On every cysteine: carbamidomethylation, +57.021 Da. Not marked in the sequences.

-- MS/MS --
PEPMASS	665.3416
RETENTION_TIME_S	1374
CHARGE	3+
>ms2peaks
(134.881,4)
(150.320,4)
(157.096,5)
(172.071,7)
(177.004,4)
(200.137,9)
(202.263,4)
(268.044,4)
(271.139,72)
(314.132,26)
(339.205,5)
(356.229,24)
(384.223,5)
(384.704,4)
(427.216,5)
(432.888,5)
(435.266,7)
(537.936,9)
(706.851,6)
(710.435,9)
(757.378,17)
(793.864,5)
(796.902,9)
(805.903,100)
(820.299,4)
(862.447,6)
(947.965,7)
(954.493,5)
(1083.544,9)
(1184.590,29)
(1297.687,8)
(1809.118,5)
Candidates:
1. VGNLPTDITEEDFKRLF (99%)
Precursor error: -6.4 ppm
Share of listed intensity explained: 84%
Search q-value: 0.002
Protein: Paraspeckle component 1 (Pspc1, Q8R326)
Protein positions: 85-101
Neutral mass: 1993.003 Da
Order taken from the database: E11-D12, F13-K14, R15-F17
Matched peaks: 805.903 is y13++, 271.139 is b3, 1184.590 is y9, 314.132 is int PTD, 356.229 is a4, 757.378 is y12++, 710.435 is y5, 1083.544 is y8, 796.902 is y13-H2O++, 1297.687 is y10, 947.965 is y16++, 172.071 is int GN, 435.266 is y3, 862.447 is y14++, 706.851 is y11++, 427.216 is int LPTD, 954.493 is y7, 157.096 is b2, 384.223 is b4

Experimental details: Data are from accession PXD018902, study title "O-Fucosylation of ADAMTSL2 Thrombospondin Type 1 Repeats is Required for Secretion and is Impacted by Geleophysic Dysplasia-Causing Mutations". Sampled organism(s): Mus musculus. Experimental condition: strain: HEK293T (expression host); material: purified recombinant ADAMTSL2-Myc-6xHis protein. The peptides result from digestion with chymotrypsin. MS instrument: Q Exactive | fragmentation: HCD.